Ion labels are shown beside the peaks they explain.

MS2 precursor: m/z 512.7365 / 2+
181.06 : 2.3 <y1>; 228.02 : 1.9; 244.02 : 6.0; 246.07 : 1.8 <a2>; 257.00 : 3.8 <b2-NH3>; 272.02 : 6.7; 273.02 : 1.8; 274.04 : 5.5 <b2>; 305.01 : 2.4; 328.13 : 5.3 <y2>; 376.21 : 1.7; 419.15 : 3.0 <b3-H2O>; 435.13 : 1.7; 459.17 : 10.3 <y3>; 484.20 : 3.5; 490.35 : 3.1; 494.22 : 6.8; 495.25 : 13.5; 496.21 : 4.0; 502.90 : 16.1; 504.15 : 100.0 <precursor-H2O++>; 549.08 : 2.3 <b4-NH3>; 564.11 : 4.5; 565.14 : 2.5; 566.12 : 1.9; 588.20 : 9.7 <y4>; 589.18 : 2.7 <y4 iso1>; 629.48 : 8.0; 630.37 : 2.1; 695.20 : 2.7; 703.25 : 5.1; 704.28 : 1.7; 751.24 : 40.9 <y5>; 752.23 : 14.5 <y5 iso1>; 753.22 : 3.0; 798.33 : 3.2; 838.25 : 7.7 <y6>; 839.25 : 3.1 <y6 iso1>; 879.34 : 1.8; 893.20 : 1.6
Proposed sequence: WSYEMFR(+6.02) (near certain, 99%)
Modifications: a heavy SILAC label on R7
Calculated monoisotopic mass: 1023.4580 Da
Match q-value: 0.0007
Protein's organism: Homo sapiens

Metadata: The specimen is from Homo sapiens. Conditions of this sample: strain: 293T; material: cell lysate; extract: streptavidin affinity purification. The digesting enzyme was trypsin. Recorded on LTQ Orbitrap Velos. The fragment scans are low resolution (about ±0.5 m/z).